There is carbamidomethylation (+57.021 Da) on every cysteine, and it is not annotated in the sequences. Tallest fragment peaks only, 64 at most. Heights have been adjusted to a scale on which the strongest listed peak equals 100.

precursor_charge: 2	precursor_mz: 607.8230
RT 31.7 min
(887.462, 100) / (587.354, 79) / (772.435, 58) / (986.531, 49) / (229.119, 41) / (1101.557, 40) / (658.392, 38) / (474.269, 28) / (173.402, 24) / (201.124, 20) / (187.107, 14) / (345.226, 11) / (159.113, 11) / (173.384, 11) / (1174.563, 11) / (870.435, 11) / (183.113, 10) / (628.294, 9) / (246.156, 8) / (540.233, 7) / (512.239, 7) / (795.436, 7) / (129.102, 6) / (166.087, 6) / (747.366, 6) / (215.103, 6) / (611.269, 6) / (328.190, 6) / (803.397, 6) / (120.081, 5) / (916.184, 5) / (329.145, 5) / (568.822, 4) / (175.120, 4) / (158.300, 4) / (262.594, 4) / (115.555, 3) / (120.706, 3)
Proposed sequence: LN[Deamidated]VDNALQ[Deamidated]VAR (0.99)
Chemical formula: C51H87N15O19 | Mass error: +1.0 ppm | Intensity explained: 79% | Bonds covered: 10 of 10 | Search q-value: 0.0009 | From protein: Thioredoxin (trxA2, A0A0D8FT52) | Position in protein: 59-69 | Organism: Ferrimicrobium acidiphilum
Ions assigned:
(887.462, 100) "y8" / (587.354, 79) "y5" / (772.435, 58) "y7" / (986.531, 49) "y9" / (229.119, 41) "b2" / (1101.557, 40) "y10" / (658.392, 38) "y6" / (474.269, 28) "y4" / (173.402, 24) "n/a" / (201.124, 20) "a2" / (187.107, 14) "int. N[Deamidated]V-CO" / (345.226, 11) "y3" / (159.113, 11) "n/a" / (173.384, 11) "n/a" / (1174.563, 11) "n/a" / (870.435, 11) "n/a" / (183.113, 10) "n/a" / (628.294, 9) "b6" / (246.156, 8) "y2" / (540.233, 7) "b5-NH3" / (512.239, 7) "n/a" / (795.436, 7) "n/a" / (129.102, 6) "n/a" / (166.087, 6) "n/a" / (747.366, 6) "n/a" / (215.103, 6) "int. N[Deamidated]V" / (611.269, 6) "b6-NH3" / (328.190, 6) "b3" / (803.397, 6) "n/a" / (120.081, 5) "n/a" / (916.184, 5) "n/a" / (329.145, 5) "int. VDN" / (568.822, 4) "n/a" / (175.120, 4) "y1" / (158.300, 4) "n/a" / (262.594, 4) "n/a" / (115.555, 3) "n/a" / (120.706, 3) "n/a"

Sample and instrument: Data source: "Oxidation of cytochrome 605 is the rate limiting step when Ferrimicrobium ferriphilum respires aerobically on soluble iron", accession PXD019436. The biological material was derived from Ferrimicrobium acidiphilum DSM 19497. Sample conditions: run type: fraction series; strain: DSM 19497; material: cells; fraction: basic reverse phase fraction 06. Digestion enzyme: trypsin. The mass spectrometer used was Orbitrap Fusion, with HCD as the fragmentation method.